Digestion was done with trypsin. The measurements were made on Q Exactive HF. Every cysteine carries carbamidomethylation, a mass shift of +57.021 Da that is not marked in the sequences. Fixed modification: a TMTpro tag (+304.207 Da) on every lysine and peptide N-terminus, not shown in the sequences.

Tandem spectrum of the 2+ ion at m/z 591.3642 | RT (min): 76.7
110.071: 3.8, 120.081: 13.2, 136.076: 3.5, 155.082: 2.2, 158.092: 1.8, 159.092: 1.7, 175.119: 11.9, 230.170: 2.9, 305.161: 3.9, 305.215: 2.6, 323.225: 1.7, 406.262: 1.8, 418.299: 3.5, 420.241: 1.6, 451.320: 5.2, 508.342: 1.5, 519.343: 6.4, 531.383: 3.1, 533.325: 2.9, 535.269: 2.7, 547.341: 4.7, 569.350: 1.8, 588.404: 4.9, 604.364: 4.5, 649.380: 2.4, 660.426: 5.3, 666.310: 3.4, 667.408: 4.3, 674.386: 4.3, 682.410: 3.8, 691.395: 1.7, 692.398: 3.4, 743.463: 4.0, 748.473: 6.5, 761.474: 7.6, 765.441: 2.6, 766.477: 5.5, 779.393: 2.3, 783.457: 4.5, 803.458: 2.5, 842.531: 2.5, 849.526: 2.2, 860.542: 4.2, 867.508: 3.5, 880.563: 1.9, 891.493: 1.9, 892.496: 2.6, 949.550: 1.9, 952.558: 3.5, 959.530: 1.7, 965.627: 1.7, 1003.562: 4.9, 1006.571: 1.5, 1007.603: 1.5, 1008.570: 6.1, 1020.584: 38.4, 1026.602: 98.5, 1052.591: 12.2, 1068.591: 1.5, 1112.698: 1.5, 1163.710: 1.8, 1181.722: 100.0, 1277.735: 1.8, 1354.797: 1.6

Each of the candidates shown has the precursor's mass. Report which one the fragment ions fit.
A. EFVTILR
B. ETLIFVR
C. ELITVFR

Candidate C. b and y ions matched: 3 for A, 4 for B and 7 for C.

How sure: 0.99
Identified fragments:
| m/z | ion |
|---|---|
| 1181.72 | precursor |
| 120.08 | imm. F |
| 175.12 | y(1) |
| 761.47 | b(4) |
| 748.47 | y(6) |
| 519.34 | a(2) |
| 660.43 | b(3) |
| 547.34 | b(2) |
| 860.54 | b(5) |
| 743.46 | b(4)-H2O |
| 305.16 | y(2)-NH3 |
| 305.22 | tag ion |
| 842.53 | b(5)-H2O |
| 158.09 | y(1)-NH3 |
| 406.26 | a(1) |
| 1007.60 | b(6) |